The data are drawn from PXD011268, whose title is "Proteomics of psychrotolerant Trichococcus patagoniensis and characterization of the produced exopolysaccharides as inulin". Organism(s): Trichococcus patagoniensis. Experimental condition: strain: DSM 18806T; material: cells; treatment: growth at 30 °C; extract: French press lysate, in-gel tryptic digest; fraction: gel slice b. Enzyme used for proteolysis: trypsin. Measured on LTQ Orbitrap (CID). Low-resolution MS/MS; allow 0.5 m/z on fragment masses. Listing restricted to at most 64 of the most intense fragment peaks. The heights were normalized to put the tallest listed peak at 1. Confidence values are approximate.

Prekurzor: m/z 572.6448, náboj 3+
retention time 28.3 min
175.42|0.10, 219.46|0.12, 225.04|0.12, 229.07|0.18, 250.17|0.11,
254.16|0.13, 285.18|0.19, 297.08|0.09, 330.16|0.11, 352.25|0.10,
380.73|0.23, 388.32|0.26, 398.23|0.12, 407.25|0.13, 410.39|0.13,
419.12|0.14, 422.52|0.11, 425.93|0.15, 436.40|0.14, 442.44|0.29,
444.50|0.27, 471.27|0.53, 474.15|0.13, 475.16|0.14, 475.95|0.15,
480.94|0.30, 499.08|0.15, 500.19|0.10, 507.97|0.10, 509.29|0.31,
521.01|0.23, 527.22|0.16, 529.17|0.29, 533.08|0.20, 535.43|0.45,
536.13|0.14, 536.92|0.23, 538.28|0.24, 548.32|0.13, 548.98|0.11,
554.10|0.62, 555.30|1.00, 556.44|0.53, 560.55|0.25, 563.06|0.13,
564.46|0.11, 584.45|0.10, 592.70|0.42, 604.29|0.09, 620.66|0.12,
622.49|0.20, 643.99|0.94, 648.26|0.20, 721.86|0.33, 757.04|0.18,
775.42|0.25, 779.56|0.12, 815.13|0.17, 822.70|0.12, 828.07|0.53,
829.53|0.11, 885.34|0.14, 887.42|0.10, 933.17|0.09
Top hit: MEKAALLALQNGSDVR
Probability: 99%
Runners-up: n/a
Modifications: none
Cleavages seen: 7 of 15
Protein: Phosphomannomutase (C8U37_10129, A0A2T5IQT0)
Position in protein: 2-17
Organism: Trichococcus patagoniensis
Residues whose order the peaks leave open: M1-L6, L7-A8, S13-D14, V15-R16
Fragment assignments: 444.50 y8++ | 471.27 b9++ | 475.95 y4+ | 533.08 y5+ | 535.43 b10++ | 536.92 y10++ | 592.70 b11++ | 620.66 b12++ | 643.99 b6+ | 721.86 b14++ | 828.07 b8+